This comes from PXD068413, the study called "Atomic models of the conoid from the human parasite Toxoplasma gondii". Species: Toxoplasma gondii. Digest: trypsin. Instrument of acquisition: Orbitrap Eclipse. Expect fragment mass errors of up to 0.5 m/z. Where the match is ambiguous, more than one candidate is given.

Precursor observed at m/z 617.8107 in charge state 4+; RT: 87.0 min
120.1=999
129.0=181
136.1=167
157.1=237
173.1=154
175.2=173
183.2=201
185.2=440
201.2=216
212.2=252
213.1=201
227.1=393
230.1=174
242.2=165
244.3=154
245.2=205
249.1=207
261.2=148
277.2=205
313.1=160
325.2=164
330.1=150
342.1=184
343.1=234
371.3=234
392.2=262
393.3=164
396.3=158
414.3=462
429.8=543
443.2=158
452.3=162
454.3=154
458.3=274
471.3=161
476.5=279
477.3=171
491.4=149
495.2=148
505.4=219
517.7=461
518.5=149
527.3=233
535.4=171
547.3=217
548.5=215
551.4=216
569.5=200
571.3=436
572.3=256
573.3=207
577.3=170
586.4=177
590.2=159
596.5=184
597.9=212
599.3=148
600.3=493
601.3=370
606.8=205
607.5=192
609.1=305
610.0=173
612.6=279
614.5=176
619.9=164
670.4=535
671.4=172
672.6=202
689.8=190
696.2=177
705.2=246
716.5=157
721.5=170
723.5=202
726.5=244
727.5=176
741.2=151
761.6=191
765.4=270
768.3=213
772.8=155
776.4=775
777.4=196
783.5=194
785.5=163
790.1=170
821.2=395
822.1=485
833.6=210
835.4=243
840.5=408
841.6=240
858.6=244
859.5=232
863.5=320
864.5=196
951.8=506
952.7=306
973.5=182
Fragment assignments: 371.3: y3, 458.3: y4, 571.3: y5, 670.4: y6, 783.5: y7, 951.8: y9, 517.7: y14(3+), 833.6: y15(2+), 343.1: b4, 414.3: b5, 527.3: b6, 212.2: b3-H2O, 396.3: b5-H2O, 785.5: b8-H2O, 120.1: imm(F), 671.4: y6 M+1, 952.7: y9 M+1
Best hit: ASALAIFEDPEDEEPAIVLSSHK
Match probability: 99%
PTMs: none
Calculated mass: 2467.2118 Da
Explained intensity: 24%
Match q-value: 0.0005
Protein match: PH domain-containing protein (TGME49_202120, S8GEJ5)
Position in protein: 648-670
Neutral mass: 2467.214 Da